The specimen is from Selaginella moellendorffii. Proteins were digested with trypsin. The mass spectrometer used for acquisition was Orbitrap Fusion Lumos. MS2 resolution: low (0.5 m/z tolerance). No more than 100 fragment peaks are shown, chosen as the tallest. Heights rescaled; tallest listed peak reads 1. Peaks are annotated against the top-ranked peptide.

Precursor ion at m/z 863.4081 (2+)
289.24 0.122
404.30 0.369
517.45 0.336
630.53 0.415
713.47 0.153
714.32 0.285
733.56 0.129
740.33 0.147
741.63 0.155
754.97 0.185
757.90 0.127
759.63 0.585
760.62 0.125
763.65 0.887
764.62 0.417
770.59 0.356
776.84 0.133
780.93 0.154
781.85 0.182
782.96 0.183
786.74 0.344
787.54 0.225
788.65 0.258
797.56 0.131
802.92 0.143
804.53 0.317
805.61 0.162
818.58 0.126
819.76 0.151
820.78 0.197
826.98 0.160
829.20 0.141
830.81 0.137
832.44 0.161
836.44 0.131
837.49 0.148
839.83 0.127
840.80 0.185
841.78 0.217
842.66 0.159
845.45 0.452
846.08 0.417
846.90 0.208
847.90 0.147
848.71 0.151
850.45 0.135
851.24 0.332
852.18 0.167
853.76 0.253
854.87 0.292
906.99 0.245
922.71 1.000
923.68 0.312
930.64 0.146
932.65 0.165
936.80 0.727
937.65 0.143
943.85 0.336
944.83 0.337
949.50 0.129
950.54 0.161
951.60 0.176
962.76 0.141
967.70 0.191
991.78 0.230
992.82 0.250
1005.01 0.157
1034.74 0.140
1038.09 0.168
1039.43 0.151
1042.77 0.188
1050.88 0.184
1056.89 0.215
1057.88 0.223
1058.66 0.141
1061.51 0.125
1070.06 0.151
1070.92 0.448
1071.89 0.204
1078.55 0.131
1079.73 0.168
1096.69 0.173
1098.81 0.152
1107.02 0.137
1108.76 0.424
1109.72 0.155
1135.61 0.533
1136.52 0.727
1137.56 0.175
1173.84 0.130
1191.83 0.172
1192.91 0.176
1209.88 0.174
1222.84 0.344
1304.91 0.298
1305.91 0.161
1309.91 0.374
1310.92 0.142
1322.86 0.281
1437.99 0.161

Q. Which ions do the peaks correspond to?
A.
289.24 y3 +GGR
404.30 y4 +D
517.45 y5 +I
630.53 y6 +L
759.63 y7 +E
922.71 y8 +Y
1108.76 y9 +W
1222.84 y10 +N
1309.91 y11 +S
763.65 y13++ +SE
804.53 b7
967.70 b8 +Y
1096.69 b9 +E
1209.88 b10 +L
1322.86 b11 +I
1437.99 b12 +D
741.63 y7-H2O
950.54 b8-NH3
1078.55 b9-H2O
1191.83 b10-H2O
1304.91 b11-H2O
854.87 p-H2O++
760.62 y7 isotope
805.61 b7 isotope
923.68 y8 isotope
1109.72 y9 isotope
1305.91 b11-H2O isotope
1310.92 y11 isotope

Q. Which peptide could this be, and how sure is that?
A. SLSESNWYELIDGGR
Reliability: firm, 99%

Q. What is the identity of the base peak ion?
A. At m/z 922.71: y8, corresponding to the last 8 residues (YELIDGGR), charge 1+.

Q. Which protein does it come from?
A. Uncharacterized protein AIR3L2-1 (AIR3L2-1, D8R4R7), residues 465 to 479; it is shared, with other genes numbering 1.

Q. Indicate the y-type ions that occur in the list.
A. y3, y4, y5, y6, y7, y8, y9, y10, y11 and y13.

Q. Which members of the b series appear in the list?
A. b7, b8, b9, b10, b11 and b12.